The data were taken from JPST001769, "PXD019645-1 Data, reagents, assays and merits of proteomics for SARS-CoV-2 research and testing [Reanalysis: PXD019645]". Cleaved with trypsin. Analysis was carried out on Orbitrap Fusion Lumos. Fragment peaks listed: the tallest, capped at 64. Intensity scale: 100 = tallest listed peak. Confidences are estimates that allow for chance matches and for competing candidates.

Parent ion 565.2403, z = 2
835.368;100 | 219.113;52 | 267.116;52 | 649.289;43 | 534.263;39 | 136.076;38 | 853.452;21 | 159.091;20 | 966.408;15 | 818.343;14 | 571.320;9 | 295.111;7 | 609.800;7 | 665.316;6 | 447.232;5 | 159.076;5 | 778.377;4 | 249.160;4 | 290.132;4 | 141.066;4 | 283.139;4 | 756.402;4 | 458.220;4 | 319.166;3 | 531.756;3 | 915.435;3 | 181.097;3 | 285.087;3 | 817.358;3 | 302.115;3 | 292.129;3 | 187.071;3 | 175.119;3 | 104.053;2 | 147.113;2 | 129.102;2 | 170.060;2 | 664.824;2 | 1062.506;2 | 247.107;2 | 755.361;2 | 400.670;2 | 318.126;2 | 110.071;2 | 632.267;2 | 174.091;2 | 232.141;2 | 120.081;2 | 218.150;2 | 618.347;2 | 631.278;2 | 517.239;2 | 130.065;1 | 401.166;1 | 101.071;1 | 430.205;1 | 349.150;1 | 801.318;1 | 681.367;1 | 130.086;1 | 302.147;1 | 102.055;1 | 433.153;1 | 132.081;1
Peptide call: YMWDSQSGR
Certainty: 0.99
Molecular formula: C48H68N14O16S; Theoretical neutral mass: 1128.4658 Da; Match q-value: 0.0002
Marked peaks: 101.07 imm(Q), 104.05 imm(M), 136.08 imm(Y), 159.09 imm(W), 175.12 y1, 232.14 y2, 267.12 a2, 290.13 int(MW-CO), 295.11 b2, 302.12 int(WD), 302.15 y3-NH3, 318.13 int(MW), 430.21 y4-NH3, 433.15 int(MWD), 447.23 y4, 517.24 y5-NH3, 534.26 y5, 631.28 y6-H2O, 632.27 y6-NH3, 649.29 y6, 817.36 y7-H2O, 818.34 y7-NH3, 835.37 y7, 966.41 y8